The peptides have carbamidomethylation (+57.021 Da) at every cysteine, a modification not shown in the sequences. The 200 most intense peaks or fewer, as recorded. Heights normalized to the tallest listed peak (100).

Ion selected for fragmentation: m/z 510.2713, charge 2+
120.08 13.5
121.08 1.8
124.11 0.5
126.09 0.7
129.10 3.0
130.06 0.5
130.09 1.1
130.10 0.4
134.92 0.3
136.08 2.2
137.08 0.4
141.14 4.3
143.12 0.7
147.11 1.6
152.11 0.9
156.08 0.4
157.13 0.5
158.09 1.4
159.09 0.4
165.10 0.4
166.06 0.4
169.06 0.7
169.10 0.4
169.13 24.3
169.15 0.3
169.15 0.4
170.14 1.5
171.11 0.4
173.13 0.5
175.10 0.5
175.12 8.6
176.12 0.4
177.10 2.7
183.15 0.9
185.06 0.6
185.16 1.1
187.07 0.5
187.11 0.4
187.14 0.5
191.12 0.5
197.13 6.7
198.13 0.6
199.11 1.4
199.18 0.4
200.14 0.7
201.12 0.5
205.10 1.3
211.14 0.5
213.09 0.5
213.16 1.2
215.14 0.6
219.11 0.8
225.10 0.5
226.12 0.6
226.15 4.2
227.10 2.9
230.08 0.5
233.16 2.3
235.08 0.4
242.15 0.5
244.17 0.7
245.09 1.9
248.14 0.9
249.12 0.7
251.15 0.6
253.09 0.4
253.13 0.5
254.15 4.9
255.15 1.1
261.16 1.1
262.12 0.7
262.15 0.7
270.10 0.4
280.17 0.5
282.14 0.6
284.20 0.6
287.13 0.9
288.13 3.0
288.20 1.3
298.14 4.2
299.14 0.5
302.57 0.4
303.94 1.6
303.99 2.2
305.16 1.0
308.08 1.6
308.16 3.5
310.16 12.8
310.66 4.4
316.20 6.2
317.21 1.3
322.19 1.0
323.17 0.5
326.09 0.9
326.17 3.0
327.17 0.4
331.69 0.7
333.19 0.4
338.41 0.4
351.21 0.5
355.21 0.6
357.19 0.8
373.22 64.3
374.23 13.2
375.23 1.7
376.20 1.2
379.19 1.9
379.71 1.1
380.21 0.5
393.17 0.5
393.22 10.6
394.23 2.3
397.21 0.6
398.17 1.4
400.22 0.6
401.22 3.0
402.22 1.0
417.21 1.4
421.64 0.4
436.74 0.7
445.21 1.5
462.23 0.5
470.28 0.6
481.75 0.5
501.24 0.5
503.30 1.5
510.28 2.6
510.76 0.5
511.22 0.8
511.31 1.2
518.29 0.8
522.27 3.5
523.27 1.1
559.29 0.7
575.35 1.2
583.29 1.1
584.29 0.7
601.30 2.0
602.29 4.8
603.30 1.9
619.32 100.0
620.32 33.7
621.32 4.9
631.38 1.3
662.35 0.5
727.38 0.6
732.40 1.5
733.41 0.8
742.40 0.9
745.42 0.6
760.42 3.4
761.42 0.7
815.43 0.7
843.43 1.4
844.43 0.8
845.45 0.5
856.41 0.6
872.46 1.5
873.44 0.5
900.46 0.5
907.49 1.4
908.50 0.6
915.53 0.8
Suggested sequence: GFT(-18.01)IPEAFR
Est. probability: 90%
Theoretical neutral mass: 1018.5236 Da | Precursor error: +4.3 ppm | Explained intensity: 75% | Backbone bonds with an ion: 8 of 8 | Protein match: Chloride intracellular channel protein 1 (CLIC1, O00299) | Position in protein: 196-204 | Protein's organism: Homo sapiens | Neutral mass: 1018.528 Da
Peak labels: 619.32 (y5), 373.22 (a4), 620.32 (y5 isotope), 169.13 (int(T(-18.01)I-CO)), 120.08 (imm(F)), 374.23 (a4 isotope), 310.16 (y5++), 393.22 (y3), 175.12 (y1), 197.13 (int(T(-18.01)I)), 621.32 (y5 2nd isotope), 602.29 (y5-NH3), 310.66 (y5++ isotope), 298.14 (int(PEA)), 522.27 (y4), 288.13 (b3), 401.22 (b4), 227.10 (int(PE)), 177.10 (a2), 394.23 (y3 isotope), 601.30 (y5-H2O), 603.30 (y5-NH3 isotope), 121.08 (imm(F) isotope), 375.23 (a4 2nd isotope), 445.21 (int(PEAF)), 732.40 (y6), 170.14 (int(T(-18.01)I-CO) isotope), 158.09 (y1-NH3), 199.11 (int(PE-CO)), 205.10 (b2), 376.20 (y3-NH3), 523.27 (y4 isotope), 305.16 (y2-NH3), 322.19 (y2), 402.22 (b4 isotope), 183.15 (int(IP-CO)), 733.41 (y6 isotope), 219.11 (int(AF)), 815.43 (y7), 198.13 (int(T(-18.01)I) isotope), 191.12 (int(AF-CO)), 299.14 (int(PEA) isotope), 253.13 (y4-NH3++), 481.75 (y8++), 211.14 (int(IP)), 176.12 (y1 isotope)

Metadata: The sample was prepared from Homo sapiens. The peptides result from digestion with trypsin. Fragmentation was carried out by HCD, with Q Exactive HF as the instrument.